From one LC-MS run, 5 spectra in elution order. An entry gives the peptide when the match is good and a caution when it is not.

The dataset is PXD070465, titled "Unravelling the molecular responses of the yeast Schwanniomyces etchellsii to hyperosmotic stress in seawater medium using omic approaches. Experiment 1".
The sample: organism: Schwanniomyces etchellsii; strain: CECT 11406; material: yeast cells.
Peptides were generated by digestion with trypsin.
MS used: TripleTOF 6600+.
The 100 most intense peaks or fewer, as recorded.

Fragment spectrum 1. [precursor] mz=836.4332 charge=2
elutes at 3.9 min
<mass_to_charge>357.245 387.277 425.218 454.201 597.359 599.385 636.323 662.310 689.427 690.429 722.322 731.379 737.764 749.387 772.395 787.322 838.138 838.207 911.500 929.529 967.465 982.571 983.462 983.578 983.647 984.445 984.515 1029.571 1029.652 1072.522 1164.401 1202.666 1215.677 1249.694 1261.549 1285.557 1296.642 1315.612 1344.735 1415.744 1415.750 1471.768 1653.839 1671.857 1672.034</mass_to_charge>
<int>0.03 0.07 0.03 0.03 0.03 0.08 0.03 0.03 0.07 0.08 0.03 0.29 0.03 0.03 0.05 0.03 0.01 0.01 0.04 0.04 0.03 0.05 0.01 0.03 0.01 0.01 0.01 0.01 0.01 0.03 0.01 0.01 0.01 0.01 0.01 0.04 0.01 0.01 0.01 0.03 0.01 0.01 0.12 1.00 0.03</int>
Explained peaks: none made
Sequence: unassigned

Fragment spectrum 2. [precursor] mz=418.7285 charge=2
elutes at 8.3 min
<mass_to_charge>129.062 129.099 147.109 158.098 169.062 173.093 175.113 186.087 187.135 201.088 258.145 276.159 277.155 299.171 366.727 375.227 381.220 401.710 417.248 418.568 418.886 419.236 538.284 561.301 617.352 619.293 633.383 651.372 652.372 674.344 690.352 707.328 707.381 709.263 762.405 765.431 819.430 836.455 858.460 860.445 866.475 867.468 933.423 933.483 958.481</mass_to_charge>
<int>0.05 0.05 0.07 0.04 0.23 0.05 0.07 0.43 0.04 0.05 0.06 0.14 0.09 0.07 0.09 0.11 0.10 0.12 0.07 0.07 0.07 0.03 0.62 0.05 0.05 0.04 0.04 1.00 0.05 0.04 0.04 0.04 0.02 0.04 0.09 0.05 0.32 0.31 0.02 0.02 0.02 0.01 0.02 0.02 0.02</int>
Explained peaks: y5 (651.372); y4 (538.284); b2 (186.087); prec (836.455); b2-NH3 (169.062); y2 (276.159); y3 (375.227); y6-H2O^2+ (381.220); internal LY (277.155); y6-NH3 (762.405); b3 (299.171); y2-H2O (258.145); b5 (561.301); y5 iso1 (652.372); b6 (690.352)
Sequence: GQLYVEK
Est. probability: 90%
Calculated mass: 835.4440 Da
Error: -1.8 ppm
Order taken from the database: G1-Q2

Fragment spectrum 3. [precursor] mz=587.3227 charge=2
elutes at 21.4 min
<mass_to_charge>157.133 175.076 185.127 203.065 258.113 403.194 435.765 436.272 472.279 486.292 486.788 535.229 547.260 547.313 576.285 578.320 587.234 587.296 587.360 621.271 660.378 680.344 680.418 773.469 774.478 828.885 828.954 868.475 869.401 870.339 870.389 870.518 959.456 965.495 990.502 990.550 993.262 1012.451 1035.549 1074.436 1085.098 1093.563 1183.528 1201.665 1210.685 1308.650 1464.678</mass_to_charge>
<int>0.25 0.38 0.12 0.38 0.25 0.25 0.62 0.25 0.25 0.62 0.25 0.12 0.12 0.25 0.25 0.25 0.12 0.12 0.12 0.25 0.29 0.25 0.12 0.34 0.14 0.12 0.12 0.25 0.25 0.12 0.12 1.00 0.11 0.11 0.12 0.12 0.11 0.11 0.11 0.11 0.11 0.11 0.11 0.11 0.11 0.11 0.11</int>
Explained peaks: y8 (870.518); y8^2+ (435.765); y9^2+ (486.292); b2 (203.065); y7 (773.469); y6 (660.378); y5 (547.313); prec-H2O^2+ (578.320); y7 iso1 (774.478)
Sequence: SDTPLLDATIK
Est. probability: 60%
Other candidates: something unlisted, probability 40%

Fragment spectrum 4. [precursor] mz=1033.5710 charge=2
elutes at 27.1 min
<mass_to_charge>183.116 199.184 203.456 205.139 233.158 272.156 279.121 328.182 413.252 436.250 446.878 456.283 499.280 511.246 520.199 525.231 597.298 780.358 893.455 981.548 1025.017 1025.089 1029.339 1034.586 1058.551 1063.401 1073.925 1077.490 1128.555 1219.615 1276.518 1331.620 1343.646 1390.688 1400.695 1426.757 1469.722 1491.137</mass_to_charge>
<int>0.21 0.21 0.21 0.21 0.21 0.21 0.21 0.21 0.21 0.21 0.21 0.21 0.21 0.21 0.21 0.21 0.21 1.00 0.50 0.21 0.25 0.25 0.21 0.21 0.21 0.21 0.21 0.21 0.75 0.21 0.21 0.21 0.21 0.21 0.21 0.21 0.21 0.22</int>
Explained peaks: none made
Sequence: unidentified

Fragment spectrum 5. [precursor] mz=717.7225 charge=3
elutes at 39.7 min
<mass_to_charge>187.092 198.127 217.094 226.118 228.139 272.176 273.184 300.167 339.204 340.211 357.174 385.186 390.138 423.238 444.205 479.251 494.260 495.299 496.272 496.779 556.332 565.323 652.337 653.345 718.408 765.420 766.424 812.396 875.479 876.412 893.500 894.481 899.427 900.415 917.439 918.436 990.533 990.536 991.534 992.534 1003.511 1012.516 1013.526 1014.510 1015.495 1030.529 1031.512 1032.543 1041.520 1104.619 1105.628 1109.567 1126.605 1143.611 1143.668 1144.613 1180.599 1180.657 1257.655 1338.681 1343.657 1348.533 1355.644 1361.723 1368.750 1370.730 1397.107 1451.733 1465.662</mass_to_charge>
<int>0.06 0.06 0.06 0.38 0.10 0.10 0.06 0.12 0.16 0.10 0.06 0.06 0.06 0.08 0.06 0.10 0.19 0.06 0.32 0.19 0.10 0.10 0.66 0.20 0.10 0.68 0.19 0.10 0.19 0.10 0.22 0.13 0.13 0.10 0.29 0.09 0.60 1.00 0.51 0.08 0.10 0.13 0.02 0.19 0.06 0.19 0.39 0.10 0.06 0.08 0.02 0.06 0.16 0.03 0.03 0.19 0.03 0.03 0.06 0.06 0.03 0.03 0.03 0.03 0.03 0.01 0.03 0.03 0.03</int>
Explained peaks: y6 (765.420); y5 (652.337); y8-NH3 (990.533); y8-NH3 iso1 (991.534); y5 iso1 (653.345); b10 (1144.613); y6 iso1 (766.424); b3 (339.204); b10-H2O (1126.605); y8-NH3 iso2 (992.534); b4 (495.299)
Sequence: QLPRIYSTNAEILSKDFR
Est. probability: 50%
Other candidates: something unlisted, probability 50%